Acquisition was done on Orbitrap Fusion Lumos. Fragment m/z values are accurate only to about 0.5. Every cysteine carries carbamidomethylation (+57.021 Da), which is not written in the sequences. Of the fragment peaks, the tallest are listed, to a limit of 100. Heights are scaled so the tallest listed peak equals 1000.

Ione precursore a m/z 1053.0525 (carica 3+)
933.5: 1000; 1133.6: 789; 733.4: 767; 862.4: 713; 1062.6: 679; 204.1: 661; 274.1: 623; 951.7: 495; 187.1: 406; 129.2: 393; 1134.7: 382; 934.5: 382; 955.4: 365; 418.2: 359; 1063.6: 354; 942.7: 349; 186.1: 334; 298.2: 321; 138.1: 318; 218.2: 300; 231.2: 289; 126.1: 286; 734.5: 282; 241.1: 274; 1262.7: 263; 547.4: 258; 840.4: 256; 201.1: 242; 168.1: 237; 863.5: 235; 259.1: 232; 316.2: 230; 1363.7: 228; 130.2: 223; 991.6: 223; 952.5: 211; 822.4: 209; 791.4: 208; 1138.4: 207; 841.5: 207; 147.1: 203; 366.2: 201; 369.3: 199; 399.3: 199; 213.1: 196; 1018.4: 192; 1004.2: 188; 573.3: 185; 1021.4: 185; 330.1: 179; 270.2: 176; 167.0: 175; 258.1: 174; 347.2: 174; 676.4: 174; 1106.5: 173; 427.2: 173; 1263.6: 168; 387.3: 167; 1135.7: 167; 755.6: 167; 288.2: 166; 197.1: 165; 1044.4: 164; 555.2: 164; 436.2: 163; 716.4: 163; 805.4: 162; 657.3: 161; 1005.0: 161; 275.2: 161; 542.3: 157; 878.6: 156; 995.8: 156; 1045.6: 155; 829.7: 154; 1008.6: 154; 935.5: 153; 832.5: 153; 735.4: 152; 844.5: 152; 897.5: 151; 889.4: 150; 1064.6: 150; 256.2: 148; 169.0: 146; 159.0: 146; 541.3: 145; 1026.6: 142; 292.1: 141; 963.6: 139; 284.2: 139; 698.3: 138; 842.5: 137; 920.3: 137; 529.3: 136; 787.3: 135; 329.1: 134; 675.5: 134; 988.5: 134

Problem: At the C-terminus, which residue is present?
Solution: K = lysine.

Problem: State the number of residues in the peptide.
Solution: Number of residues: 28.

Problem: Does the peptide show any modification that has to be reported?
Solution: Reportable modification: yes; phosphorylation on S3 and phosphorylation on S4.

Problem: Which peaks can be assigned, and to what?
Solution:
y(9)	933.5
y(11)	1133.6
y(7)	733.4
y(8)	862.4
y(10)	1062.6
y(5)²⁺	274.1
b(2)	187.1
y(1)-H2O	129.2
y(11) 13C	1134.7
y(9) 13C	934.5
y(4)	418.2
y(10) 13C	1063.6
y(2)	218.2
y(7) 13C	734.5
y(12)	1262.7
y(5)	547.4
y(8) 13C	863.5
y(13)	1363.7
y(1)	147.1
b(8)-H2O	1018.4
y(3)	347.2
y(6)	676.4
y(12) 13C	1263.6
y(7)-NH3	716.4
b(3)-H3PO4	256.2

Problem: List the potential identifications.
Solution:
  EGS[+79.9663]S[+79.9663]EKEEGEQEEGETEAEAEGEEAEAK, probability 85%
  EGSS[+79.9663]EKEEGEQEEGET[+79.9663]EAEAEGEEAEAK, probability 10%
The fragments leave the site open.